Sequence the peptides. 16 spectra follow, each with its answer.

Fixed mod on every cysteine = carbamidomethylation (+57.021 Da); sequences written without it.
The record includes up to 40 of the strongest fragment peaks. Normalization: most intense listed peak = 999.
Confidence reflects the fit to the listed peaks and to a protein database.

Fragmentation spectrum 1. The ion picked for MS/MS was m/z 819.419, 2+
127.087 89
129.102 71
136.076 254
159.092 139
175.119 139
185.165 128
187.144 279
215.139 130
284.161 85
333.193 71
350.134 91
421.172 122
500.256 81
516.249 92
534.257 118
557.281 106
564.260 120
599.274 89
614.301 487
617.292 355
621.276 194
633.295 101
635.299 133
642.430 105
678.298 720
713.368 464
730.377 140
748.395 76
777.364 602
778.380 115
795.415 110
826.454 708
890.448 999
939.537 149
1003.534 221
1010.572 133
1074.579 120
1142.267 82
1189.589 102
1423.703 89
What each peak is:
| m/z | ion |
|---|---|
| 890.448 | y10 |
| 678.298 | y8 |
| 826.454 | y10-CH4SO |
| 777.364 | y9 |
| 614.301 | y8-CH4SO |
| 713.368 | y9-CH4SO |
| 617.292 | b6-H2O |
| 187.144 | a2 |
| 1003.534 | y11 |
| 621.276 | y7 |
| 939.537 | y11-CH4SO |
| 730.377 | b7-H2O |
| 175.119 | y1 |
| 635.299 | b6 |
| 1010.572 | y12-CH4SO |
| 215.139 | b2 |
| 421.172 | int(SFDA) |
| 1074.579 | b11 |
| 564.260 | b5 |
| 557.281 | y7-CH4SO |
| 1189.589 | y13 |
| 350.134 | int(SFD) |
| 1423.703 | y15 |
| 284.161 | b3-H2O |
| 500.256 | y6-CH4SO |
| 748.395 | b7 |
Possible peptides:
1. TLSFDAIIVGGGGAGM(+15.99)R (99%)
Source protein: Succinate dehydrogenase flavoprotein subunit (sdhA_2, A0A072ZTW0)
Species: Pseudomonas aeruginosa
Measured neutral mass: 1636.823 Da
Stretches of unproven order: T1-L2, S3-F4, G12-M16

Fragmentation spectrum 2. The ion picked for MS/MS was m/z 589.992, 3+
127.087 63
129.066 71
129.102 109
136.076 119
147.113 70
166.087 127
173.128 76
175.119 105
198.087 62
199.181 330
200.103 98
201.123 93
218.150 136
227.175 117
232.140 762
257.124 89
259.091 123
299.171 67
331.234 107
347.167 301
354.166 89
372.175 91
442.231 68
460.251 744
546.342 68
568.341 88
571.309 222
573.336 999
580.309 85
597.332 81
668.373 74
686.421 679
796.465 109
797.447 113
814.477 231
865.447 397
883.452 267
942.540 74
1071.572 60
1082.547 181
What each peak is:
| m/z | ion |
|---|---|
| 573.336 | y5 |
| 232.140 | y2 |
| 460.251 | y4 |
| 686.421 | y6 |
| 865.447 | b9-H2O |
| 199.181 | a2 |
| 347.167 | y3 |
| 883.452 | b9 |
| 814.477 | y7 |
| 1082.547 | b11 |
| 259.091 | int(EE) |
| 227.175 | b2 |
| 797.447 | y7-NH3 |
| 796.465 | y7-H2O |
| 175.119 | y1 |
| 200.103 | int(AQ) |
| 257.124 | int(GAQ) |
| 568.341 | b6 |
| 942.540 | y9 |
| 129.066 | int(GA) |
| 299.171 | int(IGQ) |
| 1071.572 | y10 |
Possible peptides:
1. LIGQGVEEGAQLLLDGR (99%)
Source protein: Methylmalonate-semialdehyde dehydrogenase [acylating] (mmsA, P28810)
Species: Pseudomonas aeruginosa
Measured neutral mass: 1766.954 Da
Stretches of unproven order: G3-V6

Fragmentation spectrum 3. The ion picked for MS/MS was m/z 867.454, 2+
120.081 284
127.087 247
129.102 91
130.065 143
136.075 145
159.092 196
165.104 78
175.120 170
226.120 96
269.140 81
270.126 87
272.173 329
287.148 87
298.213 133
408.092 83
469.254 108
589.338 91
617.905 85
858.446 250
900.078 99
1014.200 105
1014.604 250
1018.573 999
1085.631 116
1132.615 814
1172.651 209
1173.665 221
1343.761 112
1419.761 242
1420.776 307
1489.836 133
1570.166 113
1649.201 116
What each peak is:
| m/z | ion |
|---|---|
| 1018.573 | y8 |
| 1132.615 | y9 |
| 272.173 | y2 |
| 1420.776 | y12 isotope |
| 120.081 | immonium F |
| 858.446 | precursor-H2O 2+ |
| 1419.761 | y12 |
| 159.092 | immonium W |
| 175.120 | y1 |
| 287.148 | a2 |
Possible peptides:
1. QWSTVNPEFLFLPR (90%)
Measured neutral mass: 1732.893 Da
Stretches of unproven order: Q1-W2, S3-V5, P7-L12

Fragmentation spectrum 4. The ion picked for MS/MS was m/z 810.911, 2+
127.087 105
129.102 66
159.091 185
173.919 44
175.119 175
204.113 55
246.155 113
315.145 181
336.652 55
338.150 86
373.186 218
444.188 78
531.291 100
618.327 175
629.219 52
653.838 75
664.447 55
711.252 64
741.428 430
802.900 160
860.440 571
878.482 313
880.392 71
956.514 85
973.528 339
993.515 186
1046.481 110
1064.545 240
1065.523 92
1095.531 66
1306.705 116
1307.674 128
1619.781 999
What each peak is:
| m/z | ion |
|---|---|
| 741.428 | y7 |
| 878.482 | y8 |
| 1064.545 | y10 |
| 993.515 | y9 |
| 159.091 | immonium W |
| 315.145 | b2 |
| 175.119 | y1 |
| 246.155 | y2 |
| 531.291 | y5 |
| 444.188 | b3 |
| 653.838 | y12 2+ |
| 880.392 | b7 |
Possible peptides:
1. WQELADHPLVGEAR (99%)
Source protein: Putrescine--pyruvate aminotransferase (spuC, Q9I6J2)
Species: Pseudomonas aeruginosa
Measured neutral mass: 1619.807 Da
Stretches of unproven order: W1-Q2, P8-L9, V10-E12

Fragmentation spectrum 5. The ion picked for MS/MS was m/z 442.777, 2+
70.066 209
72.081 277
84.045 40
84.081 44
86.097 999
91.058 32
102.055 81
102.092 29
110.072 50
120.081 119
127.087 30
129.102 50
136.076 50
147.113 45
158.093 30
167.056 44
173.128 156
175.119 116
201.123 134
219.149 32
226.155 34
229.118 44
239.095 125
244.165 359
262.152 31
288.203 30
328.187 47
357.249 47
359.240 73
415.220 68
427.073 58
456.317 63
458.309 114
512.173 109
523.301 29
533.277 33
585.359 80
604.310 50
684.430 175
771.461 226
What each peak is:
| m/z | ion |
|---|---|
| 86.097 | immonium L/I |
| 244.165 | y2 |
| 72.081 | immonium V |
| 771.461 | y7 |
| 70.066 | immonium P |
| 684.430 | y6 |
| 173.128 | a2 |
| 201.123 | b2 |
| 102.055 | immonium E |
| 585.359 | y5 |
| 415.220 | int(SVEV) |
| 456.317 | y4 |
| 129.102 | y1-H2O |
| 328.187 | int(VEV) |
| 357.249 | y3 |
| 147.113 | y1 |
| 229.118 | int(VE) |
| 84.081 | immonium K-NH3 |
| 84.045 | immonium E-H2O |
| 226.155 | y2-H2O |
Possible peptides:
1. LSVEVLPK (99%)
Source protein: Adenosylhomocysteinase (ahcY, Q9I685)
Species: Pseudomonas aeruginosa
Measured neutral mass: 883.539 Da
Stretches of unproven order: none

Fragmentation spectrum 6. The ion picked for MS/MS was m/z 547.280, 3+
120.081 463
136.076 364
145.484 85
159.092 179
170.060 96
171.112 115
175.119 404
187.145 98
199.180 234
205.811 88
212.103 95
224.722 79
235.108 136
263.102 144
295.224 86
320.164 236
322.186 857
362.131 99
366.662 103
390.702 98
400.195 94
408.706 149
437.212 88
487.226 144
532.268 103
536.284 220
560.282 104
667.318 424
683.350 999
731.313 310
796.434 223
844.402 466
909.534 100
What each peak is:
| m/z | ion |
|---|---|
| 683.350 | y5 |
| 322.186 | y2 |
| 844.402 | b8 |
| 120.081 | immonium F |
| 667.318 | b7-CH4SO |
| 175.119 | y1 |
| 731.313 | b7 |
| 796.434 | y6 |
| 536.284 | y4 |
| 263.102 | int(DF) |
| 487.226 | b5 |
| 235.108 | b5-H2O 2+ |
| 437.212 | y3 |
Possible peptides:
1. GGSREPM(+15.99)LLFVDFR (99%)
Measured neutral mass: 1638.818 Da
Stretches of unproven order: G1-E5, P6-M7

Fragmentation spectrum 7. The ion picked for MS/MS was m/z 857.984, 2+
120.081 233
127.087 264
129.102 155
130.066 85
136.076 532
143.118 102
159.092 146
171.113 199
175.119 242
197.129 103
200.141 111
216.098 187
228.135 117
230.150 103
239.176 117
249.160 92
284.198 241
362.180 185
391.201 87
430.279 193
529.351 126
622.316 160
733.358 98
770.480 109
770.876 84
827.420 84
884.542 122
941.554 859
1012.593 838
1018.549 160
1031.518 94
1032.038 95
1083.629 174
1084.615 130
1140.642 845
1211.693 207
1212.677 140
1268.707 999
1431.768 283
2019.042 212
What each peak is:
| m/z | ion |
|---|---|
| 1268.707 | y14 |
| 941.554 | y9 |
| 1140.642 | y12 |
| 1012.593 | y10 |
| 136.076 | immonium Y |
| 1431.768 | y15 |
| 175.119 | y1 |
| 284.198 | b3 |
| 1211.693 | y13 |
| 171.113 | b2 |
| 430.279 | y4 |
| 1083.629 | y11 |
| 529.351 | y5 |
| 884.542 | y8 |
| 770.480 | y7 |
| 143.118 | a2 |
Possible peptides:
1. VAIYGAGAAGNQLVAALR (99%)
Measured neutral mass: 1713.953 Da
Stretches of unproven order: V1-A2, Q12-L13, A15-L17

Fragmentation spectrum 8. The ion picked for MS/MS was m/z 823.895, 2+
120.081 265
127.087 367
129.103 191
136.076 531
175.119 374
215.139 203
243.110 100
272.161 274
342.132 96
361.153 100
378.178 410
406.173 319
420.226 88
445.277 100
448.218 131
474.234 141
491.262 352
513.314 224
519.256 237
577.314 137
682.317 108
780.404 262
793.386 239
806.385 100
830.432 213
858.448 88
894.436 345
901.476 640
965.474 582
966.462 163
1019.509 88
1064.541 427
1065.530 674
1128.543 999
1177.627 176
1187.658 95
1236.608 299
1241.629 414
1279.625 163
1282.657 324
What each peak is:
| m/z | ion |
|---|---|
| 1128.543 | y10 |
| 901.476 | y9-CH4SO |
| 965.474 | y9 |
| 136.076 | immonium Y |
| 1064.541 | y10-CH4SO |
| 1241.629 | y11 |
| 378.178 | a5 |
| 175.119 | y1 |
| 491.262 | a6 |
| 894.436 | y8 |
| 406.173 | b5 |
| 1236.608 | b13-H2O |
| 793.386 | y7 |
| 519.256 | b6 |
| 513.314 | y5-CH4SO |
| 1177.627 | y11-CH4SO |
| 474.234 | y9-H2O 2+ |
| 577.314 | y5 |
| 682.317 | b7 |
| 243.110 | b4 |
Possible peptides:
1. AGGGYLYATTDLAAM(+15.99)R (99%)
Source protein: Arginine--tRNA ligase (argS, Q9HUC8)
Species: Pseudomonas aeruginosa
Measured neutral mass: 1645.775 Da
Stretches of unproven order: A1-G4, T10-D11, L12-M15

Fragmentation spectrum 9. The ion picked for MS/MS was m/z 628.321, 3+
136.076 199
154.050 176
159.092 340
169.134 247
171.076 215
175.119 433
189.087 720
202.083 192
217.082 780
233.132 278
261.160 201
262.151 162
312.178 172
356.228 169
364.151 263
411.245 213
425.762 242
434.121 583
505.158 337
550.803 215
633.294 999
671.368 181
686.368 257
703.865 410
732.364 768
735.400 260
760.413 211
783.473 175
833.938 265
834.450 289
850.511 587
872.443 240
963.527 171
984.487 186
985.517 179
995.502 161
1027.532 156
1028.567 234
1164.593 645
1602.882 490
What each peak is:
| m/z | ion |
|---|---|
| 217.082 | b2 |
| 189.087 | a2 |
| 1164.593 | y10 |
| 1602.882 | y14-CH4SO |
| 175.119 | y1 |
| 703.865 | y12 2+ |
| 833.938 | y14 2+ |
| 364.151 | b3 |
| 411.245 | y3 |
| 760.413 | y13 2+ |
| 984.487 | b9 |
| 671.368 | y5 |
| 312.178 | y2 |
| 1027.532 | y9 |
Possible peptides:
1. SEFLLEHGAIDM(+15.99)IVHR (99%)
Source protein: Acetyl-coenzyme A carboxylase carboxyl transferase subunit beta (accD, Q9HZA7)
Species: Pseudomonas aeruginosa
Measured neutral mass: 1881.941 Da
Stretches of unproven order: S1-E2, L5-E6, G8-A9, I10-D11, M12-I13

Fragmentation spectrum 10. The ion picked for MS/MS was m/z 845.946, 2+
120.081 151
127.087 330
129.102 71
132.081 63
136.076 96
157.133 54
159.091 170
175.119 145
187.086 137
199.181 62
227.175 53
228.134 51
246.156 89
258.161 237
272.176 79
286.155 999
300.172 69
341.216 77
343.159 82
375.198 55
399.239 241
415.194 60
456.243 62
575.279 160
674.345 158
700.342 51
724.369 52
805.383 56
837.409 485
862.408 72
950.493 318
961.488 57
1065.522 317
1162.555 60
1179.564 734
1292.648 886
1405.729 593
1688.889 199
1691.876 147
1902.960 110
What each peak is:
| m/z | ion |
|---|---|
| 286.155 | b2 |
| 1292.648 | y11 |
| 1179.564 | y10 |
| 1405.729 | y12 |
| 837.409 | y7 |
| 950.493 | y8 |
| 1065.522 | y9 |
| 399.239 | b3 |
| 258.161 | a2 |
| 159.091 | immonium W |
| 575.279 | y5 |
| 674.345 | y6 |
| 175.119 | y1 |
| 136.076 | immonium Y |
| 246.156 | y2 |
| 343.159 | int(LND) |
| 272.176 | int(WI-CO) |
| 341.216 | int(ILN) |
| 300.172 | int(WI) |
| 199.181 | int(IL-CO) |
| 456.243 | int(ILND) |
| 375.198 | y3 |
| 227.175 | int(IL) |
| 724.369 | b6-NH3 |
| 228.134 | int(LN) |
Possible peptides:
1. VWILNDIYVAEEAR (99%)
Measured neutral mass: 1689.877 Da
Stretches of unproven order: V1-W2, A10-E11

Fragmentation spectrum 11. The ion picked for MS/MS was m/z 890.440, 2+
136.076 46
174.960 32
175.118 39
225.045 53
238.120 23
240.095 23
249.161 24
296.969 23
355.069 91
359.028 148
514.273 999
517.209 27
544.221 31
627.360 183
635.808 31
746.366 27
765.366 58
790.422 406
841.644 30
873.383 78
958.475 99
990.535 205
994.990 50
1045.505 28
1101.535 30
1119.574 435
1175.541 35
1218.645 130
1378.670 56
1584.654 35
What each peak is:
| m/z | ion |
|---|---|
| 514.273 | y5 |
| 1119.574 | y10 |
| 790.422 | y7 |
| 990.535 | y9 |
| 627.360 | y6 |
| 1218.645 | y11 |
| 873.383 | b9-H2O |
| 1378.670 | y12 |
| 136.076 | immonium Y |
| 175.118 | y1 |
| 544.221 | b6-H2O |
Possible peptides:
1. VASGSCVETVYIPQGGR (99%)
Source protein: Dual-specificity RNA methyltransferase RlmN (rlmN, Q51385)
Species: Pseudomonas aeruginosa
Measured neutral mass: 1778.865 Da
Stretches of unproven order: V1-S5, T9-V10, P13-G16

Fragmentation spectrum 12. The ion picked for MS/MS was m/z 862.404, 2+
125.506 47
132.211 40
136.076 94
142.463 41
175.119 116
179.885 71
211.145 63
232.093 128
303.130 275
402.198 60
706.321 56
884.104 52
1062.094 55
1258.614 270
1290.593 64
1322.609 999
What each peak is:
| m/z | ion |
|---|---|
| 1322.609 | y11 |
| 303.130 | b4 |
| 1258.614 | y11-CH4SO |
| 232.093 | b3 |
| 175.119 | y1 |
| 211.145 | int(PL) |
| 402.198 | b5 |
Possible peptides:
1. SSGAVPLLM(+15.99)VECSSDR (90%)
Source protein: 33 kDa chaperonin (hslO, Q9HTZ6)
Species: Pseudomonas aeruginosa
Measured neutral mass: 1722.793 Da
Stretches of unproven order: S1-G3, P6-D15

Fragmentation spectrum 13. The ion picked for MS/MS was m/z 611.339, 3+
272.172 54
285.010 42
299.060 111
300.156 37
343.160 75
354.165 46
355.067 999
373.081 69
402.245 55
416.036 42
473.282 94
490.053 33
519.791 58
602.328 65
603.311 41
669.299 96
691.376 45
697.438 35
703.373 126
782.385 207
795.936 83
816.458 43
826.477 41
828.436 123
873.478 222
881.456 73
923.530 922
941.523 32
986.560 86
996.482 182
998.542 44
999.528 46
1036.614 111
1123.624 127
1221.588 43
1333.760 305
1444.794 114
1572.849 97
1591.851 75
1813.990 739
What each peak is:
| m/z | ion |
|---|---|
| 1333.760 | y13 |
| 873.478 | y9 |
| 1123.624 | y11 |
| 703.373 | y7 |
| 828.436 | b7-H2O |
| 1444.794 | y14-NH3 |
| 1572.849 | y15-H2O |
| 473.282 | y5 |
| 986.560 | y10 |
| 795.936 | y15 2+ |
| 602.328 | y6 |
| 402.245 | y4 |
| 999.528 | b9-NH3 |
| 354.165 | b3-NH3 |
| 691.376 | b6-H2O |
| 998.542 | b9-H2O |
| 816.458 | y8 |
| 941.523 | b8-H2O |
Possible peptides:
1. QIEQPLHLGITEAGGLR (99%)
Source protein: 4-hydroxy-3-methylbut-2-en-1-yl diphosphate synthase (flavodoxin) (ispG, Q9HXJ4)
Species: Pseudomonas aeruginosa
Measured neutral mass: 1830.995 Da
Stretches of unproven order: Q1-I2, E3-Q4, P5-L6, G14-R17

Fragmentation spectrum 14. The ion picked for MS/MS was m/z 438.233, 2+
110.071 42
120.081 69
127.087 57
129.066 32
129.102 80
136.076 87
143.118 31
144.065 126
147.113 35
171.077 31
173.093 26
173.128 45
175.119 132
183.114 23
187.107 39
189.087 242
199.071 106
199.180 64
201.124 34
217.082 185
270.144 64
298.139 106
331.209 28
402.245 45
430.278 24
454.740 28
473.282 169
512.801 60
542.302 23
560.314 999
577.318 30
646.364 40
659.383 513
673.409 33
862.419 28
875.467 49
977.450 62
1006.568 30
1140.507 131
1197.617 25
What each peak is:
| m/z | ion |
|---|---|
| 560.314 | y5 |
| 659.383 | y6 |
| 189.087 | a2 |
| 217.082 | b2 |
| 473.282 | y4 |
| 175.119 | y1 |
| 199.071 | b2-H2O |
| 298.139 | b3-H2O |
| 173.128 | int(TV-CO) |
| 402.245 | y3 |
| 187.107 | int(VS) |
| 201.124 | int(TV) |
| 542.302 | y5-H2O |
| 183.114 | int(TV-H2O) |
Possible peptides:
1. DTVSANLR (99%)
Source protein: 3-oxoacyl-[acyl-carrier-protein] synthase 1 (fabB, Q02K94)
Species: Pseudomonas aeruginosa
Measured neutral mass: 874.451 Da
Stretches of unproven order: D1-T2, N6-L7

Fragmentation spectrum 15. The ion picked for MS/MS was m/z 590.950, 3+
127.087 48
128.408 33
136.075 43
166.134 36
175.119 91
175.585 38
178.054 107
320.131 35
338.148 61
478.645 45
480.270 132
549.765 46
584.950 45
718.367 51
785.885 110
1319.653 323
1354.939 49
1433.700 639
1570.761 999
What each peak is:
| m/z | ion |
|---|---|
| 1570.761 | y14 |
| 1433.700 | y13 |
| 1319.653 | y12 |
| 480.270 | y8 2+ |
| 785.885 | y14 2+ |
| 175.119 | y1 |
| 338.148 | b3 |
| 584.950 | precursor-H2O 3+ |
| 320.131 | b3-H2O |
Possible peptides:
1. AEHNSGTDRLEEVASR (90%)
Source protein: 3-deoxy-manno-octulosonate cytidylyltransferase (kdsB, Q9HZM5)
Species: Pseudomonas aeruginosa
Measured neutral mass: 1769.828 Da
Stretches of unproven order: A1-E2, S5-D8, R9-S15

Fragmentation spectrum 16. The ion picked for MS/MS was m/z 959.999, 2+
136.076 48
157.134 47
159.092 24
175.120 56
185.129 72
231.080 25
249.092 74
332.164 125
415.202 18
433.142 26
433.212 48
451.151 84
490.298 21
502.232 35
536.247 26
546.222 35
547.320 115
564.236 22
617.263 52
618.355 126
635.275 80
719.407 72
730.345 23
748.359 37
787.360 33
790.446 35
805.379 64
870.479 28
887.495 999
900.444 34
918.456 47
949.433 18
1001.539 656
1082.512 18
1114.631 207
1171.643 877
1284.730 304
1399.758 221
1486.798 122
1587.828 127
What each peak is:
| m/z | ion |
|---|---|
| 887.495 | y9 |
| 1171.643 | y12 |
| 1001.539 | y10 |
| 1284.730 | y13 |
| 1399.758 | y14 |
| 1114.631 | y11 |
| 1587.828 | y16 |
| 618.355 | y6 |
| 332.164 | b3 |
| 1486.798 | y15 |
| 547.320 | y5 |
| 451.151 | int(M(+15.99)TSD) |
| 635.275 | b6 |
| 249.092 | int(M(+15.99)T) |
| 185.129 | b2 |
| 719.407 | y7 |
| 805.379 | b8 |
| 175.120 | y1 |
| 617.263 | b6-H2O |
| 433.212 | b4 |
| 157.134 | a2 |
| 918.456 | b9 |
| 748.359 | b7 |
| 790.446 | y8 |
| 502.232 | b5-H2O |
| 900.444 | b9-H2O |
| 787.360 | b8-H2O |
| 870.479 | y9-NH3 |
| 231.080 | int(M(+15.99)T-H2O) |
| 730.345 | b7-H2O |
| 490.298 | y4 |
| 415.202 | b4-H2O |
Possible peptides:
1. AIM(+15.99)TSDLGLNPATAGTTIR (99%)
Source protein: Ribosome-recycling factor (frr, O82853)
Species: Pseudomonas aeruginosa
Measured neutral mass: 1917.983 Da
Stretches of unproven order: A1-I2, T16-I18

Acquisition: The sample originates from Pseudomonas aeruginosa BWHPSA046. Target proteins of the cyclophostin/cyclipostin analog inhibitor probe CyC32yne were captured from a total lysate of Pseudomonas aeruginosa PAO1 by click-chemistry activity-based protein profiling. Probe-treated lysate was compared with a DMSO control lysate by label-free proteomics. The digest was prepared with trypsin. Mass spectrometer: Q Exactive Plus. These are deconvoluted peaks, so an ion of higher charge, the precursor included, can appear at its 1+ m/z.